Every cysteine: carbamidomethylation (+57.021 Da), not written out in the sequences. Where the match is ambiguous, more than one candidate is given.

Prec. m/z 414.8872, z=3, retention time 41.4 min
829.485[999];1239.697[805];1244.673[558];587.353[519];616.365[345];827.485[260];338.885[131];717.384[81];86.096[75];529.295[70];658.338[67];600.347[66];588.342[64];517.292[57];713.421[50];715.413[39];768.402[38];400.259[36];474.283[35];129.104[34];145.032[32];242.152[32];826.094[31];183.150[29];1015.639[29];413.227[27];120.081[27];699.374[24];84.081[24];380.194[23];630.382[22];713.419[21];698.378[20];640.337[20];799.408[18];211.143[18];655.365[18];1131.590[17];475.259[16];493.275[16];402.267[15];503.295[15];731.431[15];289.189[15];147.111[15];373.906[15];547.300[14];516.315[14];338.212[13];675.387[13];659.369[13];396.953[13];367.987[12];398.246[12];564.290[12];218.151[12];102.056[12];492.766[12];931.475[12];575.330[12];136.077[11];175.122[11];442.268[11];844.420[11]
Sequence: TPIYAENIHGK, 0.90
Modified residues: none; Theoretical neutral mass: 1241.6404 Da; Intensity explained: 4%; Measured neutral mass: 1241.640 Da
Annotation:
84.081 imm K-NH3
86.096 imm L/I
102.056 imm E
136.077 imm Y
147.111 y1
475.259 b4
768.402 y7
931.475 y8

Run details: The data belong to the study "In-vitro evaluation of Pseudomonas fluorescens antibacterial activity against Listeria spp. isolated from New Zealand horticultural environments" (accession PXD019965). In terms of species, the sample is from Pseudomonas fluorescens. Pseudomonas fluorescens isolates from an apple packhouse that inhibit Listeria on solid media were profiled by whole-cell lysate proteomics to compare secretion system proteins, especially the type VI secretion system, among strains. Four strains were analysed. Experimental condition: material: cells; medium: BHI broth; time: 24 h growth; extract: whole-cell lysate, tryptic digest. Protease used: trypsin. The mass spectrometer was TripleTOF 6600.